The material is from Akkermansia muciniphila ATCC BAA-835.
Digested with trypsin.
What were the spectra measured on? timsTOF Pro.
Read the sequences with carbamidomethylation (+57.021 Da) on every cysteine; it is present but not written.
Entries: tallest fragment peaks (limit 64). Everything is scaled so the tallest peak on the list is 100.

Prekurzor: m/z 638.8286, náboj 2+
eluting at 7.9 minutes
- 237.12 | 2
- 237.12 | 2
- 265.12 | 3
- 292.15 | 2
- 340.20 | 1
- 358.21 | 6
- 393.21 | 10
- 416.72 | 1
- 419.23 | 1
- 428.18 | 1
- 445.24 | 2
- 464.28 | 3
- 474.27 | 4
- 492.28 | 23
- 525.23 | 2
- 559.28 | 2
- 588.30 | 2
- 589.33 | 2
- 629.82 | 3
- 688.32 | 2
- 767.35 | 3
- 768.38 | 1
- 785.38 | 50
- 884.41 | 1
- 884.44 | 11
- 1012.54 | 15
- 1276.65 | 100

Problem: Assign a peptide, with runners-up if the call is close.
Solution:
  TYKVPENSPGGK: 99%

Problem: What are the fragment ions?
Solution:
358.21	y4
445.24	y5
559.28	y6
688.32	y7
785.38	y8
884.44	y9
1012.54	y10
588.30	y11²⁺
265.12	b2
393.21	b3
492.28	b4
589.33	b5
416.72	b7²⁺
474.27	b4-H2O
237.12	a2
464.28	a4
629.82	parent-H2O²⁺
1276.65	parent
428.18	int PENS
525.23	int PENSP

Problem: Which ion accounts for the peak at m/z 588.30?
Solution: m/z 588.30, ion y11²⁺, the last 11 residues (YKVPENSPGGK), charge 2+.